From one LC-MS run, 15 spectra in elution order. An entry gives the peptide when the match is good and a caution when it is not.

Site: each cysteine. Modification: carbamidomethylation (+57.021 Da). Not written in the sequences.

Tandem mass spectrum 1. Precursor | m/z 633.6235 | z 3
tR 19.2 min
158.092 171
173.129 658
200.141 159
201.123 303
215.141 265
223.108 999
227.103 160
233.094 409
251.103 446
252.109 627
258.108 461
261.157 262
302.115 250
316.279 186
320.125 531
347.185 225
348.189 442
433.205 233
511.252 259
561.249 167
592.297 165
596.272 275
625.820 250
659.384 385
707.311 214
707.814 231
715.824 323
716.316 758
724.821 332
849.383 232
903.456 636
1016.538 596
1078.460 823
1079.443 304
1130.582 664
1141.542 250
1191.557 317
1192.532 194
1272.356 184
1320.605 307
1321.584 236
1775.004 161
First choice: YSSIQEINDNSHYSNK, probability 99%
Mods: none | Theoretical neutral mass: 1897.8442 Da | Cleavages seen: 9 of 15 | Residues the ladder does not order: Y1-S2, S3-I4, N8-D9, N10-H12, N15-K16
Peaks accounted for:
* 223.108 = a2
* 1078.460 = y9
* 716.316 = y12-17(2+)
* 173.129 = int(SI-28)
* 320.125 = b3-18
* 258.108 = int(QE)
* 251.103 = b2
* 348.189 = y3
* 233.094 = b2-18
* 724.821 = y12(2+)
* 715.824 = y12-18(2+)
* 1191.557 = y10
* 1320.605 = y11
* 201.123 = int(SI)
* 596.272 = y10(2+)
* 261.157 = y2
* 511.252 = y4
* 433.205 = b4-18
* 849.383 = y7

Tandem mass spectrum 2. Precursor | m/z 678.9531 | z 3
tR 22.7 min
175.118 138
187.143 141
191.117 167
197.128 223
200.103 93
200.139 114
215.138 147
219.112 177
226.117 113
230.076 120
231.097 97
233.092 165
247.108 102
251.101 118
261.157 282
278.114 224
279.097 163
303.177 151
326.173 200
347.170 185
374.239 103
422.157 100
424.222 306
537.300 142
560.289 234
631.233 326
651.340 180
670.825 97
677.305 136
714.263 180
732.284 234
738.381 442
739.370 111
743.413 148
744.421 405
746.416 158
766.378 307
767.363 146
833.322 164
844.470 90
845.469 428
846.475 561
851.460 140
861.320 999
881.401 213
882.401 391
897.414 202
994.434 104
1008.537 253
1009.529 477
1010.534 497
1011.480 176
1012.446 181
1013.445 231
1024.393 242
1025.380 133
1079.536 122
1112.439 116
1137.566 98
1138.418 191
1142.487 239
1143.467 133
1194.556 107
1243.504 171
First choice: DREDDTEYNMDNIYNK, probability 99%
Mods: none | Theoretical neutral mass: 2033.8273 Da | Cleavages seen: 10 of 15 | Residues the ladder does not order: D1-D5, N15-K16
Peaks accounted for:
* 861.320 = b7
* 631.233 = b5
* 766.378 = y6
* 424.222 = y3
* 261.157 = y2
* 1024.393 = b8
* 732.284 = b6
* 897.414 = y7
* 326.173 = y5(2+)
* 1138.418 = b9
* 714.263 = b6-18
* 651.340 = y5
* 537.300 = y4
* 994.434 = y8-17
* 422.157 = b7-18(2+)

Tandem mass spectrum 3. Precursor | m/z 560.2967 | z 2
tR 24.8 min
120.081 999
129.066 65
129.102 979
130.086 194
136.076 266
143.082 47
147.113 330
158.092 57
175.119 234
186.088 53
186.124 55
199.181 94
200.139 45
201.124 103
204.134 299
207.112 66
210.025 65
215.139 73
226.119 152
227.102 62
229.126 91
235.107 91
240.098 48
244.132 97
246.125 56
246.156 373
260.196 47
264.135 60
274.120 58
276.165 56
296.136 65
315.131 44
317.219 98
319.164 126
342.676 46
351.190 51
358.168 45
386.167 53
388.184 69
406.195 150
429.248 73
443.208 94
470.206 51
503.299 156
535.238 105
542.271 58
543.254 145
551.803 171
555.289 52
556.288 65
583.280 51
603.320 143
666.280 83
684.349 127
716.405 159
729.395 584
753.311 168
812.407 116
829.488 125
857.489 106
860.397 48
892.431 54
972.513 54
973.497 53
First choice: FDKPEWGLK, probability 99%
Mods: none | Theoretical neutral mass: 1118.5760 Da | Cleavages seen: 7 of 8 | Residues the ladder does not order: P4-E5
Peaks accounted for:
* 120.081 = imm(F)
* 129.102 = y1-18
* 729.395 = y6
* 147.113 = y1
* 130.086 = y1-17
* 503.299 = y4
* 857.489 = y7
* 317.219 = y3
* 235.107 = a2
* 429.248 = y7(2+)
* 972.513 = y8
* 470.206 = int(PEWG)
* 860.397 = b7
* 260.196 = y2

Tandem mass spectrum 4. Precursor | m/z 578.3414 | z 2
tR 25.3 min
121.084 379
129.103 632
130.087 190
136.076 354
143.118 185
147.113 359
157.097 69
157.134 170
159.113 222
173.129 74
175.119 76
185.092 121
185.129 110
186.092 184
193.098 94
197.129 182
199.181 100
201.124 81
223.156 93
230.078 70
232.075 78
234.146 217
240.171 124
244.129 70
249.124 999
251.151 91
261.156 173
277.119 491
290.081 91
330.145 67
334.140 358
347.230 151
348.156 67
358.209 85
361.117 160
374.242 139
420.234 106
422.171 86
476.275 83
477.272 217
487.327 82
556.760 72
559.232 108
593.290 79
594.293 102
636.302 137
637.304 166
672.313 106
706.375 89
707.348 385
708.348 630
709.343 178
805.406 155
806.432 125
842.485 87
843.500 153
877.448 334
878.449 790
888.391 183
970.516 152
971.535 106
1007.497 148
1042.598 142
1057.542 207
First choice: IAQNELLLNK, probability 99%
Mods: none | Theoretical neutral mass: 1154.6659 Da | Cleavages seen: 7 of 9 | Residues the ladder does not order: N4-L6
Peaks accounted for:
* 129.103 = y1-18
* 147.113 = y1
* 477.272 = y8-18(2+)
* 130.087 = y1-17
* 261.156 = y2
* 157.134 = a2
* 843.500 = y7
* 1042.598 = y9
* 374.242 = y3
* 185.129 = b2
* 487.327 = y4
* 244.129 = y2-17
Probable co-eluting peptide: FEGIACEISK, charge 2, m/z 577.28; its peaks: y2 234.146, b2 277.119, b3 334.140, y3 347.230, y4 476.275, y5 636.302, y8 877.448

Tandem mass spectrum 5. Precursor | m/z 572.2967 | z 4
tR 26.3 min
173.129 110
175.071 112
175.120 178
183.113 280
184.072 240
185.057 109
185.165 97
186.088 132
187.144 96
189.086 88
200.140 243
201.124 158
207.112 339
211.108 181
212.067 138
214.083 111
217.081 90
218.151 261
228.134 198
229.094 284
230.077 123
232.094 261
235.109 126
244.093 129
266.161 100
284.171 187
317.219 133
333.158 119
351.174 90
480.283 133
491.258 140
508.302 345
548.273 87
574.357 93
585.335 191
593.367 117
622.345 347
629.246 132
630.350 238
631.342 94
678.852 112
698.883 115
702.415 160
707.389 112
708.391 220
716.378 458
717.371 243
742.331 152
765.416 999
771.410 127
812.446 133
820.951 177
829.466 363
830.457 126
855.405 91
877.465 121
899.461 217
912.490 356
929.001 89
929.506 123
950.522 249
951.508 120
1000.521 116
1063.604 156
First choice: LNDSSENLVNHINTINPHVR, probability 90%
Mods: none | Theoretical neutral mass: 2285.1513 Da | Cleavages seen: 9 of 19 | Residues the ladder does not order: L1-N2, D3-S4, S5-E6, N7-L8, V9-H11, N13-I15, P17-V19
Peaks accounted for:
* 622.345 = y5
* 508.302 = y4
* 950.522 = y8
* 200.140 = a2
* 228.134 = b2
* 211.108 = b2-17
* 175.120 = y1
* 820.951 = y14(2+)
* 1063.604 = y9
* 812.446 = y14-17(2+)
* 629.246 = b6-17
* 929.506 = y16(2+) 13C
* 698.883 = y12-17(2+)
* 707.389 = y12(2+)
* 929.001 = y16(2+)

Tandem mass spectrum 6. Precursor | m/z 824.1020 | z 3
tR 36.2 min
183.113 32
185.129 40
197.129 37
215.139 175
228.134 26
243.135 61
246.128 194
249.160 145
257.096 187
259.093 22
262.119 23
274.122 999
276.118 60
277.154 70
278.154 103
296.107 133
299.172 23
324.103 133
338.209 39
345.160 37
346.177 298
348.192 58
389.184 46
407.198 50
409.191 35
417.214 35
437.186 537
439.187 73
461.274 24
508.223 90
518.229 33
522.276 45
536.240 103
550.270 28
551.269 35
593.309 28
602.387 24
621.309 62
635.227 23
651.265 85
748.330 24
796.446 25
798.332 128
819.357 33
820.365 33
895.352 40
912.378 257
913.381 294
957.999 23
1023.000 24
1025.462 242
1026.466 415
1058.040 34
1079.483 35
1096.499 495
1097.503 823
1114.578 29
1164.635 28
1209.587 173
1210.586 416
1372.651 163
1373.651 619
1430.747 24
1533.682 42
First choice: EILAESFIHNQNTEEISLAAIK, probability 60%
Peaks accounted for:
* 215.139 = a2
* 243.135 = b2
* 338.209 = b3-18
* 1058.040 = y19(2+)
* 1114.578 = y20(2+)
* 602.387 = y6
* 1430.747 = y13
* 957.999 = y17(2+)
Probable co-eluting peptide: LCYIALNFDEEMK, charge 2, m/z 823.39; its peaks: b2 274.122, y2 278.154, y3 407.198, b3 437.186, y4 536.240, b4 550.270, b5 621.309, y5 651.265, y6 798.332, y7 912.378, y8 1025.462, y9 1096.499, y10 1209.587, y11 1372.651

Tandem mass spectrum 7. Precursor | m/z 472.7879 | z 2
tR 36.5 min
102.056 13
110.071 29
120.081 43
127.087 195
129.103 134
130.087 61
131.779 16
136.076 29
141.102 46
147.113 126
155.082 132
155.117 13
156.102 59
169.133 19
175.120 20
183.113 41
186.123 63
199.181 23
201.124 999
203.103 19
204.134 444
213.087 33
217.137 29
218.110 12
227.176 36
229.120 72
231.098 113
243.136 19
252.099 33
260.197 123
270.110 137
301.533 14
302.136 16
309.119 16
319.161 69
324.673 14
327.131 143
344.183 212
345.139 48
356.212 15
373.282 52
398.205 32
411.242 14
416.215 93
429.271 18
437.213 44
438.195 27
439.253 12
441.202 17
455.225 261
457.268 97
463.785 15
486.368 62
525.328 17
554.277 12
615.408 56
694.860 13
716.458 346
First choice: DITELLLK, probability 99%
Mods: none | Theoretical neutral mass: 943.5590 Da | Cleavages seen: 6 of 7 | Residues the ladder does not order: D1-I2
Peaks accounted for:
* 201.124 = a2
* 716.458 = y6
* 344.183 = int(ITE)
* 129.103 = y1-18
* 147.113 = y1
* 260.197 = y2
* 457.268 = int(ITEL)
* 229.120 = b2
* 486.368 = y4
* 130.087 = y1-17
* 615.408 = y5
* 373.282 = y3
* 441.202 = b4-18
* 463.785 = prec-18(2+)
* 102.056 = imm(E)
* 554.277 = b5-18

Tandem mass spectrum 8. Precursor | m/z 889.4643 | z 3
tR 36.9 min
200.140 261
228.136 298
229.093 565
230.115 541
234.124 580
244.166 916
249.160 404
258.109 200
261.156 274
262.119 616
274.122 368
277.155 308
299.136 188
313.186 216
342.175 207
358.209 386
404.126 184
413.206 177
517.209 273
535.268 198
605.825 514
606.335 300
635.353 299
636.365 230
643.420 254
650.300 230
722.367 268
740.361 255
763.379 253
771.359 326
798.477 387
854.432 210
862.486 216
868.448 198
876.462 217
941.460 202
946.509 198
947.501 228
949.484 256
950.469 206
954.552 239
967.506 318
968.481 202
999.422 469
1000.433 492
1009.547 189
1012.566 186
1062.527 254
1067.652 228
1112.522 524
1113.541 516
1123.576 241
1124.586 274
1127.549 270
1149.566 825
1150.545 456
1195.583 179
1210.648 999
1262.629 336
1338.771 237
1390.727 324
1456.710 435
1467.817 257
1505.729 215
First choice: NFNIDIHSSVTVEPTDVVNIEVPK, probability 90%
Mods: none | Theoretical neutral mass: 2665.3599 Da | Cleavages seen: 8 of 23 | Residues the ladder does not order: N1-F2, N3-H7, S9-V10, T11-E13, P14-T15, D16-V17, V18-V22, P23-K24
Peaks accounted for:
* 1210.648 = y11
* 244.166 = y2
* 262.119 = b2
* 234.124 = a2
* 1456.710 = b13
* 798.477 = y7
* 1127.549 = b10
* 313.186 = int(VVN)
* 854.432 = b7
* 941.460 = b8
* 1012.566 = y9
* 413.206 = int(PTDV)

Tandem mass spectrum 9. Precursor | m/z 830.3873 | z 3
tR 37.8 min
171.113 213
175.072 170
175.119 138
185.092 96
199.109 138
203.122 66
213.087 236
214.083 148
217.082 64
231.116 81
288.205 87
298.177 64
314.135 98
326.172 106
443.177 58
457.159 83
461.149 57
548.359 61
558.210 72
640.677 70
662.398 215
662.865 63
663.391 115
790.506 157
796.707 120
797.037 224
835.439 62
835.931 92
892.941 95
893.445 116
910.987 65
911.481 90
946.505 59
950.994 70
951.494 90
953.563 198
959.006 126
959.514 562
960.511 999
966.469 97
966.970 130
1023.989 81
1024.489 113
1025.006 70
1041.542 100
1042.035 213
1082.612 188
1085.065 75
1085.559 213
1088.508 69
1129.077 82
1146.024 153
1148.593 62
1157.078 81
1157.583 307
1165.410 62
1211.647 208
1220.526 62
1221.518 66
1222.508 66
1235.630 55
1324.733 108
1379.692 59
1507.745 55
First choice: TPDEDFDSEELEEYKNFLLR, probability 99%
Mods: none | Theoretical neutral mass: 2488.1282 Da | Cleavages seen: 16 of 19 | Residues the ladder does not order: S8-E10, F17-L18
Peaks accounted for:
* 797.037 = y19(3+) 13C
* 662.398 = y5
* 171.113 = a2
* 1211.647 = y9
* 953.563 = y7
* 1082.612 = y8
* 790.506 = y6
* 1146.024 = y18(2+)
* 175.119 = y1
* 199.109 = b2
* 966.970 = y15(2+) 13C
* 796.707 = y19(3+)
* 893.445 = y14(2+) 13C
* 1024.489 = y16(2+) 13C
* 1324.733 = y10
* 314.135 = b3
* 966.469 = y15(2+)
* 892.941 = y14(2+)
* 288.205 = y2
* 457.159 = int(PDED)
* 1023.989 = y16(2+)
* 558.210 = b5
* 1088.508 = y17(2+)
* 662.865 = y10(2+)
* 1165.410 = b10
* 835.439 = y13(2+)
* 548.359 = y4
* 443.177 = b4

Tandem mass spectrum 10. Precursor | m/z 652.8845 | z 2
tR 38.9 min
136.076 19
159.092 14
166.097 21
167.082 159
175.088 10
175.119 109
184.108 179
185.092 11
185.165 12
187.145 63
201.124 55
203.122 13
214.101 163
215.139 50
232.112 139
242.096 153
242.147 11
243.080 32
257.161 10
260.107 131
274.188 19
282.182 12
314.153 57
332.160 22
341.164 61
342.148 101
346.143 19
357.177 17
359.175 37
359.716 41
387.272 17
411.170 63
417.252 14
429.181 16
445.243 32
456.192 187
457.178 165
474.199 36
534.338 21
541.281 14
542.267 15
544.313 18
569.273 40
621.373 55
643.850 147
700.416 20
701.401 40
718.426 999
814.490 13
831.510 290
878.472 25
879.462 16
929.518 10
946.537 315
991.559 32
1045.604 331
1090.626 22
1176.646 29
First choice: TLVINLEYALR, probability 90%
Mods: none | Theoretical neutral mass: 1303.7500 Da | Cleavages seen: 5 of 10 | Residues the ladder does not order: T1-L2, N5-Y8, A9-L10
Peaks accounted for:
* 946.537 = b8
* 175.119 = y1
* 187.145 = a2
* 215.139 = b2
* 991.559 = y8
* 878.472 = y7
* 1090.626 = y9
* 136.076 = imm(Y)
Probable co-eluting peptide: QMVDIPSFLVR, charge 2, m/z 652.86; its peaks: b2 260.107, y2 274.188, b3 359.175, y3 387.272, b4 474.199, y4 534.338, y5 621.373, y6 718.426, y7 831.510, y9 1045.604, y10 1176.646

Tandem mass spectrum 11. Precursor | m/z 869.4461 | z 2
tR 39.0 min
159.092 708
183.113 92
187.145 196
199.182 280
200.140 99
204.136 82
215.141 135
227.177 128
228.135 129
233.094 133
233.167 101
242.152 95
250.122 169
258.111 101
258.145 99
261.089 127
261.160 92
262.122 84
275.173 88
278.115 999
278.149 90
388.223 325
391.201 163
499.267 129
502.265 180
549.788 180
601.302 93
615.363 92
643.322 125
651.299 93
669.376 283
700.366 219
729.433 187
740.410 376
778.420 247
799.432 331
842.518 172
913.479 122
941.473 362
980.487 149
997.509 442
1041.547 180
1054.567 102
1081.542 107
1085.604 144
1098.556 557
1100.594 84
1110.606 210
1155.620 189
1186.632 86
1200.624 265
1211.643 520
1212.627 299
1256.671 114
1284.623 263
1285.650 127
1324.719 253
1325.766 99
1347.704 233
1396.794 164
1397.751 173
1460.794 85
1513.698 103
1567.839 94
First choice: YNLFDNEINNILQK, probability 99%
Mods: none | Theoretical neutral mass: 1736.8733 Da | Cleavages seen: 7 of 13 | Residues the ladder does not order: Y1-N2, N6-E7, N9-L12, Q13-K14
Peaks accounted for:
* 278.115 = b2
* 1200.624 = y10
* 1347.704 = y11
* 729.433 = y6
* 842.518 = y7
* 250.122 = a2
* 391.201 = b3
* 1085.604 = y9
* 261.089 = b2-17
* 258.145 = y2-17
* 275.173 = y2
* 1460.794 = y12
Probable co-eluting peptide: LLDNETLYYLNPSGK, charge 2, m/z 870.45; its peaks: y2 204.136, b2 227.177, y4 388.223, y5 502.265, y7 778.420, b7 799.432, y9 1054.567, y10 1155.620

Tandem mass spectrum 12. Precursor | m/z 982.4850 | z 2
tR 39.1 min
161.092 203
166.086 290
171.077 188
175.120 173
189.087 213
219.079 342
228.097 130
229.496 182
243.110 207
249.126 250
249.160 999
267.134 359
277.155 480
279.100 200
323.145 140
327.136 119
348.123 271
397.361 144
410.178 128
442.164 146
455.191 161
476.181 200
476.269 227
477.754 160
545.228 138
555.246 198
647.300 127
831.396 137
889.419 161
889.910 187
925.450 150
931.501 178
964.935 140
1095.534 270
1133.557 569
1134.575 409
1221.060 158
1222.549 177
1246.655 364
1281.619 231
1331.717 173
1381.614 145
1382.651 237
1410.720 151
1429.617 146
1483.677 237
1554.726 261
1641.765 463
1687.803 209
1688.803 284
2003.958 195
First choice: YIYDYLSDNDLIDTIK, probability 90%
Mods: none | Theoretical neutral mass: 1962.9462 Da | Cleavages seen: 6 of 15 | Residues the ladder does not order: Y1-I2, Y3-D4, S7-D8, N9-I12, D13-K16
Peaks accounted for:
* 249.160 = a2
* 1133.557 = y10
* 277.155 = b2
* 1246.655 = y11
* 1688.803 = y14 13C
* 476.269 = y4
* 1687.803 = y14
* 555.246 = b4
* 931.501 = y8
* 442.164 = int(YDY)
* 831.396 = b6

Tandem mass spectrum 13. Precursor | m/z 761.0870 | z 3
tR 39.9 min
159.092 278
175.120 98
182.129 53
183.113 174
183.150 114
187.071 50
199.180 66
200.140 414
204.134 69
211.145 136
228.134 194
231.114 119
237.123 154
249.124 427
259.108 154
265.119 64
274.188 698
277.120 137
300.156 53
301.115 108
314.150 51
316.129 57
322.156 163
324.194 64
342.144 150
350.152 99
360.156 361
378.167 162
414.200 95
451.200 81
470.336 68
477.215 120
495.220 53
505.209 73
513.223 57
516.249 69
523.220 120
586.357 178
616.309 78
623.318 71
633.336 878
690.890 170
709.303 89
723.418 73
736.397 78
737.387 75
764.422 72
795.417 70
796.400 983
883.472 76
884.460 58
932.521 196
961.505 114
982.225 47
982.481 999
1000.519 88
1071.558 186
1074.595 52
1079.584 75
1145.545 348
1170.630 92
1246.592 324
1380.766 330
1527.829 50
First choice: QVLGENLFPLVANYHPTLAGK, probability 90%
Mods: none | Theoretical neutral mass: 2280.2267 Da | Cleavages seen: 9 of 20 | Residues the ladder does not order: Q1-V2, L3-L7, P9-L10, N13-Y14, P16-A19, G20-K21
Peaks accounted for:
* 200.140 = a2
* 1380.766 = y13
* 228.134 = b2
* 1071.558 = y10
* 586.357 = y6
* 690.890 = y13(2+)
* 301.115 = int(GEN)
* 414.200 = int(LGEN)
* 1170.630 = y11
* 1000.519 = y9
* 736.397 = b7-18
* 883.472 = b8-18
* 737.387 = b7-17
* 723.418 = y7
* 764.422 = y14(2+)
* 623.318 = b6-18
* 204.134 = y2
* 324.194 = b3-17
* 884.460 = b8-17
* 300.156 = int(LGE)
* 1527.829 = y14
Probable co-eluting peptide: EFTYWYPFDVR, charge 2, m/z 761.86; its peaks: y1 175.120, y2 274.188, b2 277.120, b3 378.167, y5 633.336, y6 796.400, y7 982.481, y8 1145.545, y9 1246.592

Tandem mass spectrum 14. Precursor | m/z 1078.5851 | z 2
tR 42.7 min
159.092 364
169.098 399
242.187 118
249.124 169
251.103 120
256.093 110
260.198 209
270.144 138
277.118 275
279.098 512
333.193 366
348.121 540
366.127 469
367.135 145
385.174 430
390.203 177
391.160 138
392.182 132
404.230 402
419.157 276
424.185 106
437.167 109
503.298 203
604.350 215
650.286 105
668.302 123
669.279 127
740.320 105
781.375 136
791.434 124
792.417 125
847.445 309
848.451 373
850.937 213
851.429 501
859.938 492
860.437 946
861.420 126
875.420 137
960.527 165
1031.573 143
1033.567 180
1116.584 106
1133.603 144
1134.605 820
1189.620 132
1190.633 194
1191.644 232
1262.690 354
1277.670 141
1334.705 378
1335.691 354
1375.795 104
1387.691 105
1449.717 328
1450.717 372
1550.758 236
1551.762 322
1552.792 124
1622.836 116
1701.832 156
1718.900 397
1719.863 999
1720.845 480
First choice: EFLYDLIKPGVYTIEDLK, probability 90%
Mods: none | Theoretical neutral mass: 2155.1453 Da | Cleavages seen: 7 of 17 | Residues the ladder does not order: E1-F2, Y4-D5, P9-D16, L17-K18
Peaks accounted for:
* 1134.605 = y10
* 1262.690 = y11
* 277.118 = b2
* 260.198 = y2
* 390.203 = b3
* 249.124 = a2
* 781.375 = b6
* 668.302 = b5
* 242.187 = y2-18
* 1116.584 = y10-18
* 650.286 = b5-18
* 1375.795 = y12
Probable co-eluting peptide: YDSAPATDGSGTALGWTVAWK, charge 2, m/z 1077.51; its peaks: b2 279.098, y2 333.193, b3 366.127, y3 404.230, b4 437.167, y4 503.298, y5 604.350, y7 847.445, y8 960.527, y9 1031.573

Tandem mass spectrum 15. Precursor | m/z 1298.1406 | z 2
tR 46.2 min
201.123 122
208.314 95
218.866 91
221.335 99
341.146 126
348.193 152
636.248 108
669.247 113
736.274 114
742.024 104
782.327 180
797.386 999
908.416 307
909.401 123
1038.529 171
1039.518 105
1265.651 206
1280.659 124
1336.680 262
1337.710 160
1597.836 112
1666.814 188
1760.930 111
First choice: SIFMNNEYFIANIIQPNEYFK, probability 90%
Mods: none | Theoretical neutral mass: 2594.2515 Da | Cleavages seen: 6 of 20 | Residues the ladder does not order: S1-I2, M4-I10, N12-I13, I14-Q15, P16-K21
Peaks accounted for:
* 797.386 = y6
* 908.416 = y7-17
* 1336.680 = y11
* 1265.651 = y10
* 1038.529 = y8
* 348.193 = b3
* 341.146 = int(PNE)
* 201.123 = b2

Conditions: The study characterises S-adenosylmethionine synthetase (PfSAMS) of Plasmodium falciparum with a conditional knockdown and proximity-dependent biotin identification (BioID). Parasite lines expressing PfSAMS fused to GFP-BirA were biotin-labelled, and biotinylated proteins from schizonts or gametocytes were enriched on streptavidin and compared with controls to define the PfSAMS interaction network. Recorded for this sample: organism: Plasmodium falciparum; strain: NF54; extract: streptavidin pull-down of biotinylated proteins; method: nanoLC-MS/MS Orbitrap Exploris 480 DDA positive mode. enzyme=trypsin. Fragmented using HCD.